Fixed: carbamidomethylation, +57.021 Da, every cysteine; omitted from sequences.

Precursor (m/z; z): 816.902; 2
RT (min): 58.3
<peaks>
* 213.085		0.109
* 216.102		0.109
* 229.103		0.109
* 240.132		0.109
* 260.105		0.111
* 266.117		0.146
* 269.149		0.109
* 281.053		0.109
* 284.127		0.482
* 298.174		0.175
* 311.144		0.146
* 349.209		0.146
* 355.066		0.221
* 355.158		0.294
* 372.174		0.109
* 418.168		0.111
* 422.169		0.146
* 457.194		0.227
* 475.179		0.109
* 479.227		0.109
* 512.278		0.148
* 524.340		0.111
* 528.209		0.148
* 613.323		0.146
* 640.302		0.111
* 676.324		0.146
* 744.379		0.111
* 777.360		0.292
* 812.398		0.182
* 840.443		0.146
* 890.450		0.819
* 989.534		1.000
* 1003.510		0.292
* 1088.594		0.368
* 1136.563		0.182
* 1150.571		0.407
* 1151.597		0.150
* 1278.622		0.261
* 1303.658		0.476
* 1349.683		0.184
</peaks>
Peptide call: DPAAQFYLNTYTTK, 0.99
Bonds covered: 9 of 13
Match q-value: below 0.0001
Order taken from the database: D1-P2, L8-N9, T12-K14
Peak annotations: b3 at 284.127, y9 at 1150.571, b4 at 355.158, y8 at 1003.510, y10 at 1278.622, y11 at 1349.683, y4 at 512.278, b3-H2O at 266.117, y3 at 349.209, y5 at 613.323, y7 at 840.443, b2 at 213.085, internal-PAA at 240.132

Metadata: Material from Oncorhynchus mykiss was analysed. The sample: material: posterior intestinal mucosa; treatment: mock exposure (sterile tryptic soya broth); time: 3 days post exposure; extract: FASP tryptic digest. The proteins were cleaved with trypsin. The measurements were made on TripleTOF 5600.